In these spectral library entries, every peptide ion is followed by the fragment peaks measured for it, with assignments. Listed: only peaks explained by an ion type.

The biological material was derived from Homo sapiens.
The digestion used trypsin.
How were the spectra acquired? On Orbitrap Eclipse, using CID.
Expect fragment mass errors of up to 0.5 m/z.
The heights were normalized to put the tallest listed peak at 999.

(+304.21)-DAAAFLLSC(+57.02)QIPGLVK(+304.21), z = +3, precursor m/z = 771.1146
748.03; 999 b11^2 | 817.52; 547 y5 | 451.36; 309 y1 | 881.78; 262 b14^2 | 691.64; 190 b10^2 | 931.09; 181 b15^2 | 1494.85; 160 b11 | 893.61; 148 b6 | 409.45; 129 y5^2 | 550.47; 110 y2 |
547.29; 109 b8^2 | 780.44; 69 b5 | 1495.82; 50 b11 iso1 | 1058.64; 43 y7 | 392.36; 34 a1
Assignment confidence: firm, 99%

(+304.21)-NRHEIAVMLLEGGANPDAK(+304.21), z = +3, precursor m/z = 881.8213
955.50; 999 b15^2 | 734.50; 938 y4 | 806.08; 596 b11^2 | 684.92; 398 b9^2 | 848.50; 300 y5 | 741.46; 269 b10^2 | 834.58; 264 b12^2 | 628.39; 261 b8^2 | 863.02; 253 b13^2 | 1033.61; 243 y8 |
522.38; 219 y2 | 1061.70; 157 b17^2 | 562.86; 130 b7^2 | 898.64; 125 b14^2 | 1097.17; 115 b18^2 | 976.53; 114 y7 | 1162.60; 102 y9 | 919.52; 90 y6 | 451.43; 85 y1 | 1004.16; 79 b16^2 |
735.48; 72 y4 iso1 | 637.45; 68 y3 | 849.32; 68 y5 iso1 | 1124.60; 59 b7 | 716.48; 57 y4-H2O | 1610.96; 56 b11 | 1275.74; 53 y10 | 513.35; 47 b6^2 | 1034.51; 45 y8 iso1 | 1255.86; 45 b8 |
367.77; 36 y4^2 | 1481.92; 36 b10 | 1144.64; 34 y9-H2O | 841.54; 30 b4 | 1368.90; 27 b9 | 1016.62; 27 y8-NH3
Assignment confidence: firm, 99%